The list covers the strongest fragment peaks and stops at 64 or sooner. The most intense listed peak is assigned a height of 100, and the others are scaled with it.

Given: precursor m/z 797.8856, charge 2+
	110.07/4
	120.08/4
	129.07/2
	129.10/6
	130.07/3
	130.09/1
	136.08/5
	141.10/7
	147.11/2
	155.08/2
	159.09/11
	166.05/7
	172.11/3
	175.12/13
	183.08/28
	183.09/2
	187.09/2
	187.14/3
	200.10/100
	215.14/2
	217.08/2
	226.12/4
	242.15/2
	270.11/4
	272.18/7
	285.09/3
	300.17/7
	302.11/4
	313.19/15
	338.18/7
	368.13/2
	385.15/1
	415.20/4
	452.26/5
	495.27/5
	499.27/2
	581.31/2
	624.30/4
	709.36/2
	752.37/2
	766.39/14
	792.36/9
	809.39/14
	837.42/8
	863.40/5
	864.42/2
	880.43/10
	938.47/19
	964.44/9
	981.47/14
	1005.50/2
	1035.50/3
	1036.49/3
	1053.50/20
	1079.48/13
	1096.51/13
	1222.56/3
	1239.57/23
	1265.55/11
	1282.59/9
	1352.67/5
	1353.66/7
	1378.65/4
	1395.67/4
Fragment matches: y1 +R = 175.12, y2 +Y = 338.18, y5 +Q(deam)ER = 752.37, y6 +G = 809.39, y7 +A = 880.43, y8 +T = 981.47, y9 +D = 1096.51, y10 +W = 1282.59, y11 +I = 1395.67, b2 +AQ = 200.10, b3 +I = 313.19, b4 +W = 499.27, y6-NH3 = 792.36, y7-NH3 = 863.40, y8-NH3 = 964.44, y9-NH3 = 1079.48, y10-NH3 = 1265.55, y11-NH3 = 1378.65, b2-NH3 = 183.08, b11-H2O = 1239.57, a2 = 172.11, AG internal = 129.07, DT internal = 217.08, QI internal = 242.15, IW-CO internal = 272.18, IW internal = 300.17, WD internal = 302.11, IWD internal = 415.20, immonium Y = 136.08, immonium W = 159.09
Match: AQIWDTAGQ(deam)ERYR
ID confidence: weak
Lower-ranked matches: AQIWDTAGQER(cit)YR - weak
Observed mass: 1593.757 Da

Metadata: Material from Homo sapiens was analysed. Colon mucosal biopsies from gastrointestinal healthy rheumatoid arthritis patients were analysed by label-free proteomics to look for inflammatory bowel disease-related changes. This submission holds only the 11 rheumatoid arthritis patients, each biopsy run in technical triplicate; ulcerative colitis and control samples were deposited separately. The digestion used trypsin. The method of fragmentation was HCD.